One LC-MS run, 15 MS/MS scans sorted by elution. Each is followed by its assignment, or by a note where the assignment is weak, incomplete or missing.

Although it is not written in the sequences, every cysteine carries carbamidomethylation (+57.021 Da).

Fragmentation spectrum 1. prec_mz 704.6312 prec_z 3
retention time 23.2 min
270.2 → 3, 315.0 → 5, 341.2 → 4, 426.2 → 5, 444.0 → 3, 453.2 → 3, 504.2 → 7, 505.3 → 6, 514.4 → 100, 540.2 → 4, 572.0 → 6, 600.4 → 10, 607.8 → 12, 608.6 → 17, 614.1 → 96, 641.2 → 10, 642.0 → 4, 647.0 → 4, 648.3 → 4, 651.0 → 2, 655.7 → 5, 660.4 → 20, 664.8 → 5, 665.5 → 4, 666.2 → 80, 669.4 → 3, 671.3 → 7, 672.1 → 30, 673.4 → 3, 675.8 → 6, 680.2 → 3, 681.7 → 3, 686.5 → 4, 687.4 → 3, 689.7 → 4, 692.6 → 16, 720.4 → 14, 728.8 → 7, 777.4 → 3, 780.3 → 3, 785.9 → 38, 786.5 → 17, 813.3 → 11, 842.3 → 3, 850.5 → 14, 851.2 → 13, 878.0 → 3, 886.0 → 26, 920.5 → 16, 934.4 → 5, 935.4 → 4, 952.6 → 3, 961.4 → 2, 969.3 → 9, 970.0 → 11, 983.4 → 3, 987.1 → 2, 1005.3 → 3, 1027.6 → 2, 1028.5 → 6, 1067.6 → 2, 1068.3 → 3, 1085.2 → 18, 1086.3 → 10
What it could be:
* SSS[Phospho]AENQEGDPGTDKSTPPK | probable, 85%
* SS[Phospho]SAENQEGDPGTDKSTPPK | outside chance, 5%
* S[Phospho]SSAENQEGDPGTDKSTPPK | outside chance, 5%
The fragments leave the site open.
Molecular formula: C81H131N24O40P | Calculated monoisotopic mass: 2110.8692 Da | Cleavages seen: 8 of 19 | Stretches of unproven order: S3-A4, N6-Q7, G9-D10, P11-T17
Fragment assignments (best match):
341.2 y3
514.4 y10(2+)
600.4 y12(2+)
614.1 y18-H3PO4(3+)
664.8 y13(2+)
672.1 precursor-H3PO4(3+)
785.9 y15(2+)
850.5 y16(2+)
886.0 y17(2+) or b18-H3PO4(2+)
920.5 y18-H3PO4(2+)
934.4 b19-H3PO4(2+)
969.3 y18(2+)
983.4 b19(2+)
1027.6 y10
1085.2 b10
1086.3 b10 13C

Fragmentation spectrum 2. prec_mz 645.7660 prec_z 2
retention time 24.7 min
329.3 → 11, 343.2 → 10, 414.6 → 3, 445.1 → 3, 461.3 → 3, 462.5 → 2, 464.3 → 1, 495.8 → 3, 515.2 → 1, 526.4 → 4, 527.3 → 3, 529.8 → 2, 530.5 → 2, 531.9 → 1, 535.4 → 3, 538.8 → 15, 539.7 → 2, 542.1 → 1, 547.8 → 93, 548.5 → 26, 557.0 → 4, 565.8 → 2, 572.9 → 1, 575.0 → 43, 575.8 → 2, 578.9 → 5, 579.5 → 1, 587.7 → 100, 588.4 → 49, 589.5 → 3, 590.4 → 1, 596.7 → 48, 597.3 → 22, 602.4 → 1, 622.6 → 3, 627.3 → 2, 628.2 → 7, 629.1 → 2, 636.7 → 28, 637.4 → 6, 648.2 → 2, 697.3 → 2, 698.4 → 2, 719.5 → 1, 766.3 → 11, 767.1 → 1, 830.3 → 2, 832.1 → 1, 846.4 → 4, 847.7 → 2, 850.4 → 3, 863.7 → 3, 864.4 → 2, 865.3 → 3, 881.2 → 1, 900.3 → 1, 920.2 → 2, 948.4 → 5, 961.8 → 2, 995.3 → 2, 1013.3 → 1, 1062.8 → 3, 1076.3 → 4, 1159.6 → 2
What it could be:
* RADALTS[Phospho]S[Phospho]PGR | probable, 90%
* RADALT[Phospho]SS[Phospho]PGR | outside chance, 5%
The fragments leave the site open.
Molecular formula: C45H81N17O23P2 | Calculated monoisotopic mass: 1289.5166 Da | Cleavages seen: 3 of 10 | Stretches of unproven order: R1-D3, A4-T6, P9-R11
Fragment assignments (best match):
329.3 y3
343.2 b3
596.7 precursor-H3PO4(2+)
628.2 b6
629.1 b6 13C
636.7 precursor-H2O(2+)
697.3 b7-H3PO4
850.4 y8-H3PO4
864.4 b8-H3PO4
948.4 y8

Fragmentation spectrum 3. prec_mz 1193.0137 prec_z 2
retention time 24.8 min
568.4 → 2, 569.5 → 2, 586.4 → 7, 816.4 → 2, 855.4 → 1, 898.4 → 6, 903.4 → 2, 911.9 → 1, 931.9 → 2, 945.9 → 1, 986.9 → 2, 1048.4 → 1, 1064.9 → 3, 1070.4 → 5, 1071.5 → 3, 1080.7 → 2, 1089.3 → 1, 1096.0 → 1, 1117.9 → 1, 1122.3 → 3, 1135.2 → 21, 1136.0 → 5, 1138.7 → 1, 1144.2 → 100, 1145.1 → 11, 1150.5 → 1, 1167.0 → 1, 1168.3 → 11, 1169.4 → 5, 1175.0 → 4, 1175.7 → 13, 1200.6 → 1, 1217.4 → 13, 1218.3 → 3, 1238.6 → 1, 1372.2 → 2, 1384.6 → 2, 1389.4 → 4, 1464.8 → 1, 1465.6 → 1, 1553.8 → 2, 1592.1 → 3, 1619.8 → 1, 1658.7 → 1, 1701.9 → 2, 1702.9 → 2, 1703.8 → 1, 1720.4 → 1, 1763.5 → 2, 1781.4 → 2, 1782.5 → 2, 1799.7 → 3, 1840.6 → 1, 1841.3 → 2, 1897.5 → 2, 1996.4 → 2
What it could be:
* GTVTGERQS[Phospho]GDGQESTEPVENK | uncertain, 60%
* GTVT[Phospho]GERQSGDGQESTEPVENK | outside chance, 15%
* GT[Phospho]VTGERQSGDGQESTEPVENK | outside chance, 15%
The fragments leave the site open.
Fragment assignments (best match):
586.4 y5
898.4 b9-H3PO4
903.4 y8
1070.4 b11-H3PO4
1071.5 b11-H3PO4 13C
1144.2 precursor-H3PO4(2+)
1168.3 b11
1169.4 b11 13C
1217.4 y11
1218.3 y11 13C
1384.6 b14-H3PO4
1389.4 y13
1799.7 b17
1897.5 b19-H3PO4

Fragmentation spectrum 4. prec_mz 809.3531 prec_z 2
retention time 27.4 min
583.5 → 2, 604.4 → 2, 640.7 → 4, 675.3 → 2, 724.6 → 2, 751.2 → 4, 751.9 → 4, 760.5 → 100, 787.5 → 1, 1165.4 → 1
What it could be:
* VAS[Phospho]DTEDTDRITSK | probable, 90%
Molecular formula: C61H105N18O31P | Calculated monoisotopic mass: 1616.6931 Da | Cleavages seen: 2 of 13 | Stretches of unproven order: V1-S3, D4-D9, R10-K14
Fragment assignments:
604.4 y5
640.7 y11(2+)
675.3 y12-H3PO4(2+)
760.5 precursor-H3PO4(2+)

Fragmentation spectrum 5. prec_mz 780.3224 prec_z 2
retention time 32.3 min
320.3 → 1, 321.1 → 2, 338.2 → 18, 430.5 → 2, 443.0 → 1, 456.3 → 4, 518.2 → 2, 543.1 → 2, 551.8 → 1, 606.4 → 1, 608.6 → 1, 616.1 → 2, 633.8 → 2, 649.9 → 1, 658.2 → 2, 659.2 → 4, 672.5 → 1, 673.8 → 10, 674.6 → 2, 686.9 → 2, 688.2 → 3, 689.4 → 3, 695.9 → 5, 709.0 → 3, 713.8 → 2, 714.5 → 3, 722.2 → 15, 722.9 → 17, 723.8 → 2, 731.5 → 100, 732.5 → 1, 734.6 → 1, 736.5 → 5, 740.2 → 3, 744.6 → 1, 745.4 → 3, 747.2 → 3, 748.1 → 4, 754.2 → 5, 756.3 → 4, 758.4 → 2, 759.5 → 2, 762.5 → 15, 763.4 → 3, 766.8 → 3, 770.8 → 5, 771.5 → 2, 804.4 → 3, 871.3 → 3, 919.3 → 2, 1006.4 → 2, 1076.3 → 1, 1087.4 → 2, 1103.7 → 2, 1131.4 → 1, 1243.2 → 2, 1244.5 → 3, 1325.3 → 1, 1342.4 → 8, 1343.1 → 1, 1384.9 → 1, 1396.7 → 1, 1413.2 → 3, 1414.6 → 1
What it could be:
* DRS[Phospho]DSDDQMLVAK | favoured, 80%
* DRSDS[Phospho]DDQMLVAK | outside chance, 15%
The fragments leave the site open.
Fragment assignments (best match):
430.5 y4
456.3 b4-H3PO4
543.1 b5-H3PO4
673.8 y12-H3PO4(2+)
689.4 y6
722.9 y12(2+)
731.5 precursor-H3PO4(2+)
756.3 b6
804.4 y7
871.3 b7
919.3 y8
1244.5 b11-H3PO4
1342.4 b11

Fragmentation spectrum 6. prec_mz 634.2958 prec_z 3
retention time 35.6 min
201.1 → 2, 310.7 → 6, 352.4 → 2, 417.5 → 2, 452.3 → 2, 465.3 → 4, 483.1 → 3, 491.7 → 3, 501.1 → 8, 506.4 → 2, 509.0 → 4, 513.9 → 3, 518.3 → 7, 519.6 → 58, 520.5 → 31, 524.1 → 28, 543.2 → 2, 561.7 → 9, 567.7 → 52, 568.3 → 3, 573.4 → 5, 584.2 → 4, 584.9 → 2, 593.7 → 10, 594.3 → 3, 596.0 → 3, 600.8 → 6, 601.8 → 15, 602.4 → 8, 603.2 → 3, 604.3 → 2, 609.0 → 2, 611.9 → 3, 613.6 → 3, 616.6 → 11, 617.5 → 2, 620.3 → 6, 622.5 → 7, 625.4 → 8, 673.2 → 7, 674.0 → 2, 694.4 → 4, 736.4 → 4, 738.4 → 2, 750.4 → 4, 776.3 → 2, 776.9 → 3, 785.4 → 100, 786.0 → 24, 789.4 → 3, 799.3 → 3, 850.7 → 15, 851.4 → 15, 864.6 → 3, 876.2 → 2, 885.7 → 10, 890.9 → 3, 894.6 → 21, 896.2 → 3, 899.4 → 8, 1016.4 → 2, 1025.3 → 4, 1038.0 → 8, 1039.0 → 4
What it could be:
* LSMPQSAAVNTT[Phospho]PPHNR | probable, 85%
* LSMPQSAAVNT[Phospho]TPPHNR | outside chance, 10%
The fragments leave the site open.
Molecular formula: C76H126N25O28PS | Calculated monoisotopic mass: 1899.8662 Da | Cleavages seen: 6 of 16 | Stretches of unproven order: P4-A7, A8-V9, N10-T12, P13-R17
Fragment assignments (best match):
201.1 b2
524.1 y14(3+)
561.7 y15-H2O(3+)
567.7 y15(3+)
593.7 y10(2+)
601.8 precursor-H3PO4(3+)
620.3 y5
736.4 y14-H3PO4(2+)
785.4 y14(2+)
851.4 y15(2+)
894.6 y16(2+)
1016.4 y8

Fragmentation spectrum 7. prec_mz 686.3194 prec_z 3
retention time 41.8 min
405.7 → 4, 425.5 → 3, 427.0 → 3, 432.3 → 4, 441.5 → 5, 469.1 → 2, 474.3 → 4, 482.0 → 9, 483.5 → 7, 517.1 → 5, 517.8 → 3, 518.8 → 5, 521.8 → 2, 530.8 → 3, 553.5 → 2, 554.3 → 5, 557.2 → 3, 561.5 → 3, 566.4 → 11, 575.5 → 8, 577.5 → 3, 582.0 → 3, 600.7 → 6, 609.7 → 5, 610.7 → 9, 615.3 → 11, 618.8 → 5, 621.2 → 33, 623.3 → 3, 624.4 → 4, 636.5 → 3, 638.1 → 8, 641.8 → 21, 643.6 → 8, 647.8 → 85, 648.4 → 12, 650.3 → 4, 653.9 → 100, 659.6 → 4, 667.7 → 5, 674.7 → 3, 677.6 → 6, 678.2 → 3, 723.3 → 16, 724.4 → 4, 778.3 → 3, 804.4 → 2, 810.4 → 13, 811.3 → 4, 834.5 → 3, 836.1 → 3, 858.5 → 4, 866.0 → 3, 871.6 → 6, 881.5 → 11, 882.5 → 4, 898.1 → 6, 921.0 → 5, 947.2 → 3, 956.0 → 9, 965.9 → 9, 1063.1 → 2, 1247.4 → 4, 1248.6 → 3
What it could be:
* DLGRS[Phospho]S[Phospho]SSLLASPSHIAAK | outside chance, 30%
* DLGRS[Phospho]SSS[Phospho]LLASPSHIAAK | outside chance, 20%
* DLGRSS[Phospho]SS[Phospho]LLASPSHIAAK | outside chance, 15%
* DLGRS[Phospho]SS[Phospho]SLLASPSHIAAK | outside chance, 15%
The fragments leave the site open.
Fragment assignments (best match):
441.5 y9(2+)
575.5 b11-H3PO4(2+)
610.7 y17(3+)
615.3 b11-H2O(2+) or y18-H3PO4(3+)
618.8 b12-H3PO4(2+)
624.4 b11(2+)
641.8 y13(2+)
648.4 y18(3+)
653.9 precursor-H3PO4(3+)
678.2 b6-H3PO4
723.3 y7
724.4 y7 13C
810.4 y8
811.3 y8 13C
836.1 b16-H3PO4(2+)
866.0 y17-H3PO4(2+)
871.6 b17-H3PO4(2+)
881.5 y9
882.5 y9 13C
956.0 b18(2+)
1247.4 b11
1248.6 b11 13C

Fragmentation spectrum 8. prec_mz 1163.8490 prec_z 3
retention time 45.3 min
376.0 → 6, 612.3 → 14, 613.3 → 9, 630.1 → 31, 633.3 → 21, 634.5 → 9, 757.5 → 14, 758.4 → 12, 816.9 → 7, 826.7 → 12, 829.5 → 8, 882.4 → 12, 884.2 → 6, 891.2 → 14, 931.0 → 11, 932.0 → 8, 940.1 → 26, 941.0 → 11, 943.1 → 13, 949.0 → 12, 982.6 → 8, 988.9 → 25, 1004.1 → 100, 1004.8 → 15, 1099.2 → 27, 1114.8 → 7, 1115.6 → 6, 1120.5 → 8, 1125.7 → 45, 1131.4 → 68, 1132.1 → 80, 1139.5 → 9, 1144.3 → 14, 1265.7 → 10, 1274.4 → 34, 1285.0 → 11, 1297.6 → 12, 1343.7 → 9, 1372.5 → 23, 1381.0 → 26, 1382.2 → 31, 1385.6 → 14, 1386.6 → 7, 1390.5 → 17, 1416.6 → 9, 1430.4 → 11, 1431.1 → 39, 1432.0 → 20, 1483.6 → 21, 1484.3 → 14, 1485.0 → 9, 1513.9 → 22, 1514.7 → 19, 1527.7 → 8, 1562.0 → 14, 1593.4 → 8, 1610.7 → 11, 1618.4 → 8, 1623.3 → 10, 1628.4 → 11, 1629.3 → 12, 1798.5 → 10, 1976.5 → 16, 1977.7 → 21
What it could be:
* RLS[Phospho]LT[Phospho]PDPEKGEPPALDPESQGGEAQPPECK | probable, 90%
Molecular formula: C141H227N39O58P2S | Calculated monoisotopic mass: 3488.5208 Da | Cleavages seen: 9 of 30 | Stretches of unproven order: R1-L2, S3-D7, P8-K10, G11-E12, P13-L16, E19-E24, A25-Q26, P27-K31
Fragment assignments:
612.3 y5-H2O
630.1 y5
633.3 b5-H3PO4
757.5 y14(2+)
829.5 y7
940.1 b17-H3PO4(2+)
943.1 b7
988.9 b17(2+) or b18-H3PO4(2+)
1004.1 y19(2+)
1131.4 precursor-H3PO4(3+)
1274.4 y24(2+)
1297.6 b10
1385.6 b12-H3PO4
1386.6 b12-H3PO4 13C
1416.6 y13
1431.1 b26(2+)
1483.6 b12
1610.7 y29(2+)
1618.4 y30-H3PO4(2+)
1623.3 b30-H3PO4(2+)
1628.4 y15
1629.3 y15 13C

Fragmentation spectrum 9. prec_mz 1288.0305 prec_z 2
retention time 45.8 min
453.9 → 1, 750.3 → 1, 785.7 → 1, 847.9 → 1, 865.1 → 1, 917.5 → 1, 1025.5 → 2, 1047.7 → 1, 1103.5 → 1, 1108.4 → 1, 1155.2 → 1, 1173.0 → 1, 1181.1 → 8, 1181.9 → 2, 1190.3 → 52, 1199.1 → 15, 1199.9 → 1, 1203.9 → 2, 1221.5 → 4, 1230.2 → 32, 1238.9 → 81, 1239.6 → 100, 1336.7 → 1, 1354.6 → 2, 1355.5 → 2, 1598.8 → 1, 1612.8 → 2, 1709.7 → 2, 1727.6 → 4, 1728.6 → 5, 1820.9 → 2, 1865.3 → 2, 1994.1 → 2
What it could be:
* S[Phospho]RS[Phospho]IEDDEEGHLICQSGDVLR | probable, 90%
Molecular formula: C97H161N31O45P2S | Calculated monoisotopic mass: 2574.0459 Da | Cleavages seen: 2 of 20 | Stretches of unproven order: S1-D6, D7-E9, G10-R21
Fragment assignments:
750.3 b6-H3PO4
865.1 b7-H3PO4
1221.5 b9
1238.9 precursor-H3PO4(2+)
1336.7 y12-H2O
1709.7 y15-H2O
1727.6 y15
1728.6 y15 13C

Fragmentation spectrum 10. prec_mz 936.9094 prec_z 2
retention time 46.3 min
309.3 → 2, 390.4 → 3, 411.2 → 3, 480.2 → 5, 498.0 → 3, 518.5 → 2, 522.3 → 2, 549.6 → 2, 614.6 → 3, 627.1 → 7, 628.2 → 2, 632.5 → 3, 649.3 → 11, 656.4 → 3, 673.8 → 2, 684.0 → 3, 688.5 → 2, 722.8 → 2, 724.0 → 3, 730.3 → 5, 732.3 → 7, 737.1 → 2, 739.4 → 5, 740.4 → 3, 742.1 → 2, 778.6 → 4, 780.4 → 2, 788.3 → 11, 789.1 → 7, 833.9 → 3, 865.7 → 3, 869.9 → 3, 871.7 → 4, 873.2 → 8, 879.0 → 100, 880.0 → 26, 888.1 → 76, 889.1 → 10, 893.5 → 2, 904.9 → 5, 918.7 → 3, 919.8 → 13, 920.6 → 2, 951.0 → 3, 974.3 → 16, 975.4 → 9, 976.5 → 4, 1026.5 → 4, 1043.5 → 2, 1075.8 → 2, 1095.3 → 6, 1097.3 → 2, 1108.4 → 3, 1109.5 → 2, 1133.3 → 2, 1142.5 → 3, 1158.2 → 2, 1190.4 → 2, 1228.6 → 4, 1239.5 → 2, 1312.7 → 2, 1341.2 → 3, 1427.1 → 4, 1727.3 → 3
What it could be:
* [Gln->pyro-Glu]-QADLSFSS[Phospho]PVEMKNEK | secure, 98%
Molecular formula: C77H122N19O31PS | Calculated monoisotopic mass: 1871.8012 Da | Cleavages seen: 8 of 15 | Stretches of unproven order: Q1-D3, P9-V10, M12-K16
Fragment assignments:
411.2 b4
480.2 b5-H2O
498.0 b5
627.1 b6-H2O
649.3 y5
732.3 b7
739.4 y13-H3PO4(2+)
788.3 y13(2+)
888.1 precursor-H3PO4(2+)
974.3 y8
975.4 y8 13C
1043.5 y9-H3PO4
1095.3 b10
1228.6 y10

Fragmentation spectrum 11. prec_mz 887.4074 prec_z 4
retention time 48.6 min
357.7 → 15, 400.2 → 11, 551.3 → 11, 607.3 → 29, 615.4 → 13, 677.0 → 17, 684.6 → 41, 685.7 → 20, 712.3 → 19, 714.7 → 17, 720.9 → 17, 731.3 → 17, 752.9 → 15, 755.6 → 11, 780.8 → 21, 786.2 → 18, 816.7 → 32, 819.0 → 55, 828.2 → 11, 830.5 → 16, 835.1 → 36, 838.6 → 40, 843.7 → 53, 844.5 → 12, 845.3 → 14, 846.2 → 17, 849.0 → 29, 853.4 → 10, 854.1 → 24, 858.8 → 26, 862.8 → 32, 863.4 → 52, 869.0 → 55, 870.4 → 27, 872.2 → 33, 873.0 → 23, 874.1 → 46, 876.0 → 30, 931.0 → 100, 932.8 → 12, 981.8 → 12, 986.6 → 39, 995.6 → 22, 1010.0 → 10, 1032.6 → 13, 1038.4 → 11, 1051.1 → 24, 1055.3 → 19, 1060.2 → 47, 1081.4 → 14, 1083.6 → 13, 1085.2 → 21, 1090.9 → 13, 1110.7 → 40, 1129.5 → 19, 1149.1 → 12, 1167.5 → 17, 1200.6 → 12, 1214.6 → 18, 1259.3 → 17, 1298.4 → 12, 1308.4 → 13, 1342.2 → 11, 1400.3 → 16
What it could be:
* HSGTS[Phospho]PQASPALLTEEGS[Phospho]PTAPTDPILKPEETK | uncertain, 45%
* HSGTSPQAS[Phospho]PALLTEEGS[Phospho]PTAPTDPILKPEETK | outside chance, 20%
* HS[Phospho]GTSPQASPALLTEEGS[Phospho]PTAPTDPILKPEETK | outside chance, 10%
* HSGT[Phospho]SPQASPALLTEEGS[Phospho]PTAPTDPILKPEETK | outside chance, 5%
The fragments leave the site open.
Fragment assignments (best match):
551.3 b11(2+)
684.6 y12(2+)
714.7 b14(2+)
731.3 y6
819.0 y15(2+)
843.7 b16(2+)
846.2 b8
863.4 precursor-H3PO4(4+)
872.2 y24(3+) or b17(2+)
931.0 y17(2+)
995.6 y18(2+) or b19-H2O(2+)
1055.3 b20(2+)
1060.2 y19(2+)
1081.4 b21-H2O(2+)
1090.9 b21(2+)
1110.7 y20(2+)
1167.5 y21(2+)
1214.6 b12 or y22-H2O(2+)
1259.3 y23(2+)

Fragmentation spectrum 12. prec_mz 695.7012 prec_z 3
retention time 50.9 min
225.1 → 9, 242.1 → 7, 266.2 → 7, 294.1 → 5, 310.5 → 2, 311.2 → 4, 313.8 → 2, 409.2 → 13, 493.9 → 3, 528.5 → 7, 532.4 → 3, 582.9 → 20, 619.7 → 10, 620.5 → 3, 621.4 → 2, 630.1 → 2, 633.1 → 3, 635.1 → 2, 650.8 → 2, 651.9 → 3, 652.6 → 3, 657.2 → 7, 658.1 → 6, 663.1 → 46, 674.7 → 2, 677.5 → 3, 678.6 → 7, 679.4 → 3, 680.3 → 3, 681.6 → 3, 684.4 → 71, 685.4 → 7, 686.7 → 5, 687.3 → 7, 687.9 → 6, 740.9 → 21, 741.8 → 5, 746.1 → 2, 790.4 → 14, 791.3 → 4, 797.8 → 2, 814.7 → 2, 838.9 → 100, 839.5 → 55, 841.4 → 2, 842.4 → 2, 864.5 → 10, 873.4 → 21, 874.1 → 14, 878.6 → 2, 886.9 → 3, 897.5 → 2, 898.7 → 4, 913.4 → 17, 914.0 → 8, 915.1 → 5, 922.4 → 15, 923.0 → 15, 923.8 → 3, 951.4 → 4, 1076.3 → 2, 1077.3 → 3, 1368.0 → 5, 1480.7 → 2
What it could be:
* LQS[Phospho]PVLPVDSANVPVKWR | secure, 99%
Molecular formula: C92H150N25O28P | Calculated monoisotopic mass: 2084.0820 Da | Cleavages seen: 6 of 17 | Stretches of unproven order: L1-Q2, P7-A11, N12-R18
Fragment assignments:
225.1 b2-NH3
242.1 b2
311.2 b3-H3PO4
409.2 b3
582.9 y16-H3PO4(3+)
663.1 precursor-H3PO4(3+)
684.4 y12(2+)
740.9 y13(2+)
790.4 y14(2+)
838.9 y15(2+)
873.4 y16-H3PO4(2+)
897.5 b8-NH3
898.7 y7
913.4 y16-H2O(2+)
922.4 y16(2+)

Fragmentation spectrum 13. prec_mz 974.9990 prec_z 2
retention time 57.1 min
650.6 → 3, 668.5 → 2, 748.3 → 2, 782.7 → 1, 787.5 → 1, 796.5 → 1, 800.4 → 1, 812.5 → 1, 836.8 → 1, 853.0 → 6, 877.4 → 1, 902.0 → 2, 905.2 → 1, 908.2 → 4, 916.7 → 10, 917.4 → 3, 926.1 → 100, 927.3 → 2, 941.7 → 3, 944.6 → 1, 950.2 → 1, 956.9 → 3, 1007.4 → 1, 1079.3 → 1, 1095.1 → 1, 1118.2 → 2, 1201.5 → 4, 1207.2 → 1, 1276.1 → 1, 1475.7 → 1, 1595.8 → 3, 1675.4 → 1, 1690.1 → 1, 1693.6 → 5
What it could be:
* VRPLS[Phospho]DGNSPWSSLLIK | uncertain, 50%
* VRPLSDGNS[Phospho]PWSSLLIK | outside chance, 35%
The fragments leave the site open.
Fragment assignments (best match):
853.0 b16-H3PO4(2+)
908.2 b9-H3PO4
916.7 y16-H2O(2+)
926.1 precursor-H3PO4(2+)
1201.5 y11
1595.8 y15-H3PO4
1693.6 y15

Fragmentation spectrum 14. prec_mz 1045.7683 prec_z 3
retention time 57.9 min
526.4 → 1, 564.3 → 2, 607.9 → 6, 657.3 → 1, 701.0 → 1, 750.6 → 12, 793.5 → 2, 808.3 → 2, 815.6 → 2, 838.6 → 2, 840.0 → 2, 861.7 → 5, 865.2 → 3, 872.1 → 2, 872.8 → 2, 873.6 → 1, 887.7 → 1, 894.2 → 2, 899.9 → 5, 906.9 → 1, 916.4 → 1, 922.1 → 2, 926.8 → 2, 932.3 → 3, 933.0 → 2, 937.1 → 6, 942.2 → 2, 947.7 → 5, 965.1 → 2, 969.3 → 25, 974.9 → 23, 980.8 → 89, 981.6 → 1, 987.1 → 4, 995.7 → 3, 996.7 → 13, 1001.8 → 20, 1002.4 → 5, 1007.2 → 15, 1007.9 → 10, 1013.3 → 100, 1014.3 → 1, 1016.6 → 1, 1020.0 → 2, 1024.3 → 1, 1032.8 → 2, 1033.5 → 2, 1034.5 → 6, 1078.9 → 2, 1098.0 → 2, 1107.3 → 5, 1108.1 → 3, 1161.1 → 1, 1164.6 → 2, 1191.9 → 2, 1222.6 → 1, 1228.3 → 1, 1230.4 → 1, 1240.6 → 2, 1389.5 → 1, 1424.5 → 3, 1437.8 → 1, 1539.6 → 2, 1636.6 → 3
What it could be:
* DQDS[Phospho]S[Phospho]DDERALEDWVSSETTALPRPR | probable, 90%
Molecular formula: C122H193N37O56P2 | Calculated monoisotopic mass: 3134.2867 Da | Cleavages seen: 5 of 25 | Stretches of unproven order: Q2-D6, E8-D13, W14-V15, S16-R26
Fragment assignments:
607.9 y11(2+)
750.6 y13(2+)
932.3 y24-H3PO4(3+)
974.9 y25-H3PO4(3+)
996.7 b16-NH3(2+)
1001.8 y25-H2O(3+) or y25-NH3(3+)
1007.9 y25(3+)
1013.3 precursor-H3PO4(3+)
1033.5 y18-H2O(2+)
1107.3 y19(2+)
1164.6 y20(2+)
1240.6 b21-H2O(2+)
1636.6 b13

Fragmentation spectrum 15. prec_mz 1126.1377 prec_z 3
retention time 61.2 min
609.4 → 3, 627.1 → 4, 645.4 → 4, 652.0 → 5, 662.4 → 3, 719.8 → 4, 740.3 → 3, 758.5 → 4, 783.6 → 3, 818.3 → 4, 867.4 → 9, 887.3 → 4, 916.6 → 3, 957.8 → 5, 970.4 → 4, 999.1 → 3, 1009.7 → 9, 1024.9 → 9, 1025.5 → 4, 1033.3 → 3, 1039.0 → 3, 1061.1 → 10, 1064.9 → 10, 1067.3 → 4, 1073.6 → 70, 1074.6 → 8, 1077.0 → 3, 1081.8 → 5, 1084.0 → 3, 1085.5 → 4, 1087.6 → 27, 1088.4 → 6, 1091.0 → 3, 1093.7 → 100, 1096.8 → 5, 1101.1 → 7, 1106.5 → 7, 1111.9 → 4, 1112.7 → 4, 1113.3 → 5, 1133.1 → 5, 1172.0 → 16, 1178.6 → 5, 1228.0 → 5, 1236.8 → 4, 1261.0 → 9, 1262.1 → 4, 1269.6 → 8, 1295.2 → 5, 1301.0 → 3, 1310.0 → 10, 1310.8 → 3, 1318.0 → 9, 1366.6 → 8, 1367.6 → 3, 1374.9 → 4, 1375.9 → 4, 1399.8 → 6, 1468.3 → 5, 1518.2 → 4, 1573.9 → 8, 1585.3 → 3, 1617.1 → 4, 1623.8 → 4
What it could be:
* ASAGQDDIFEVPESVVS[Phospho]DMEEERS[Phospho]PSHLR | favoured, 80%
* ASAGQDDIFEVPES[Phospho]VVSDMEEERS[Phospho]PSHLR | outside chance, 5%
* ASAGQDDIFEVPESVVS[Phospho]DMEEERSPS[Phospho]HLR | outside chance, 5%
The fragments leave the site open.
Fragment assignments (best match):
609.4 y5
645.4 b7
740.3 b8-H2O
916.6 y14(2+)
1009.7 y16(2+)
1064.9 y17-H2O(2+)
1073.6 y27(3+) or y18-H3PO4(2+)
1093.7 precursor-H3PO4(3+)
1172.0 y19(2+)
1261.0 y21-H3PO4(2+)
1310.0 y21(2+)
1318.0 y22-H3PO4(2+)
1366.6 y22(2+)
1573.9 y26(2+)

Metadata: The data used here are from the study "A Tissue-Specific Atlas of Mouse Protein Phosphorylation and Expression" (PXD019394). Sample origin: Mus musculus. The sample: run type: fraction series; material: testis; extract: phosphopeptides, SCX-IMAC enrichment; fraction: 8. Cleavage enzyme: trypsin. Mass spectrometer: LTQ Orbitrap. Fragmentation method: CID. Fragment m/z values are accurate only to about 0.5.